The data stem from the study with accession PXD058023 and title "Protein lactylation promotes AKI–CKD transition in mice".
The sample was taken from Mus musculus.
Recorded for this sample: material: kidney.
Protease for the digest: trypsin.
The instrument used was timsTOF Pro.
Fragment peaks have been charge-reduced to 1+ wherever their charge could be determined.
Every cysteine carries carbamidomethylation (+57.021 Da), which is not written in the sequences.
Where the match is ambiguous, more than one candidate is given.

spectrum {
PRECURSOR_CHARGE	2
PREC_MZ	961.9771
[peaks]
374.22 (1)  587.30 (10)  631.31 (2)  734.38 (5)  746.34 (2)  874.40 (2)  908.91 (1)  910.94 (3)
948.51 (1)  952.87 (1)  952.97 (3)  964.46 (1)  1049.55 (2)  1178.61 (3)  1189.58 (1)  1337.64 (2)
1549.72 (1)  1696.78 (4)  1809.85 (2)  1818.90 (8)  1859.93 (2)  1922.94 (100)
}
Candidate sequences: {"ILM(ox)ADADGATK(hib)FPDVEK": "90%"}
Chemical formula: C84H135N19O30S
Matched intensity: 86%
Bond coverage: 9 of 16
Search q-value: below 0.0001
Protein match: Dolichyl-phosphate beta-glucosyltransferase (Alg5, Q9DB25)
Location: 159-175
Species: Mus musculus
Observed mass: 1921.940 Da
Identified fragments: y5 at 587.30, y6 at 734.38, y7 at 948.51, y8 at 1049.55, y14 at 1549.72, y15 at 1696.78, y16 at 1809.85, b6 at 631.31, b7 at 746.34, b9 at 874.40, b11 at 1189.58, precursor-H2O(2+) at 952.97, precursor at 1922.94